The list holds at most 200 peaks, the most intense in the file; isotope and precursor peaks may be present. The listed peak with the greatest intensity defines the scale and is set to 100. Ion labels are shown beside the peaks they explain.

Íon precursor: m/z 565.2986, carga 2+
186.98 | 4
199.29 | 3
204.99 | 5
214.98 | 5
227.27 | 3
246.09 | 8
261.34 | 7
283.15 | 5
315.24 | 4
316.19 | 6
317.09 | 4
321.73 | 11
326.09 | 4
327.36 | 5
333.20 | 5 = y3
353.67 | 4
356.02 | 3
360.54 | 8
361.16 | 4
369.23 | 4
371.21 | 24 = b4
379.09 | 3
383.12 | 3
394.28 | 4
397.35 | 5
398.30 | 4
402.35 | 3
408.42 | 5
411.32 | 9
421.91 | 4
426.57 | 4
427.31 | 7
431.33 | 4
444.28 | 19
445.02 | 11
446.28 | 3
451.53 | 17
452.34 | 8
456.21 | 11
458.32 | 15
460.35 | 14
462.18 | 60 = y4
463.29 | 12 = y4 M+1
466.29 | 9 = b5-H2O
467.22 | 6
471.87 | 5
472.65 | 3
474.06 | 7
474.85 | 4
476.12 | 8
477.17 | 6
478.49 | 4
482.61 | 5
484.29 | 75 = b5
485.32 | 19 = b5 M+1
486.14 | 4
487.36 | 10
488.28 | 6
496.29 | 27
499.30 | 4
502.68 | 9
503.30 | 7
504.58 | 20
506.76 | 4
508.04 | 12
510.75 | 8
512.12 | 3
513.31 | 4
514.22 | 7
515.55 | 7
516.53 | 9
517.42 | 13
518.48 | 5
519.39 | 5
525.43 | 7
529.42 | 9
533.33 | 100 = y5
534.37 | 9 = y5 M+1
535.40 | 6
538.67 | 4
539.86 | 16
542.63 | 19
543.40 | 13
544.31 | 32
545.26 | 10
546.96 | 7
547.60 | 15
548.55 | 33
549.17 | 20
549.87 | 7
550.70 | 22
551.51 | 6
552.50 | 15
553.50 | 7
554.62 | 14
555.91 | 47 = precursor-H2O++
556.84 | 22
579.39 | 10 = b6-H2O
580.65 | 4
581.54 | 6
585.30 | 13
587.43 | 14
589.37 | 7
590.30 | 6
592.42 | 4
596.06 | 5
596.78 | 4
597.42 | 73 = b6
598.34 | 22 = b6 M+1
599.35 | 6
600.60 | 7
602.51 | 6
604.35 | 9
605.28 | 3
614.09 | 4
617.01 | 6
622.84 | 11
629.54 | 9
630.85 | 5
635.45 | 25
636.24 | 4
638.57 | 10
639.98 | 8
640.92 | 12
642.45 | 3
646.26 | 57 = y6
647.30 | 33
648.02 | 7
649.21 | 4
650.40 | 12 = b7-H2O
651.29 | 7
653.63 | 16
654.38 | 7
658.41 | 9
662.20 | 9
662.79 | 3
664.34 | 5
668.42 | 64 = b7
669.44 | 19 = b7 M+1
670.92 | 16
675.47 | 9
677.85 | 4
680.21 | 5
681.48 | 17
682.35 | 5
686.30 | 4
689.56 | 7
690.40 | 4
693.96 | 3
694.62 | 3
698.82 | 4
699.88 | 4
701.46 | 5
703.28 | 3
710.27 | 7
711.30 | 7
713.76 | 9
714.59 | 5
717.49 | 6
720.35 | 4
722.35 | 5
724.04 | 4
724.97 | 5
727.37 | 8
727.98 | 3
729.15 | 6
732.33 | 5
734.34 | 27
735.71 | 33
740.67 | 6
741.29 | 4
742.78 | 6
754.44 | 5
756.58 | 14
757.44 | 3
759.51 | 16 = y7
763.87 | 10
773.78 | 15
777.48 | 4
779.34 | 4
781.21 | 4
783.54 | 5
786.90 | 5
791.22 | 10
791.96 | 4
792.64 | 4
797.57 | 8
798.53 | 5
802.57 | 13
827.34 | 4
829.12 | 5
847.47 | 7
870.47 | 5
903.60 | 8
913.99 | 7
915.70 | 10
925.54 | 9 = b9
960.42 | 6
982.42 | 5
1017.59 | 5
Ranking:
1. AADLILAEQGE, 0.99
Mods: none; Chemical formula: C48H80N12O19; Calculated mass: 1128.5663 Da; Precursor error: +14.5 ppm; Residues whose order the peaks leave open: A1-L4, G10-E11

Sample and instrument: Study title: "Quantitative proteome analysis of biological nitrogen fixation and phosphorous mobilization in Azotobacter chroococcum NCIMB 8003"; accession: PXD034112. Recorded for this sample: organism: Azotobacter chroococcum; strain: NCIMB 8003; material: cells. Digested with trypsin. Precursors were fragmented using CID; instrument: Orbitrap Fusion. MS2 resolution: low (0.5 m/z tolerance).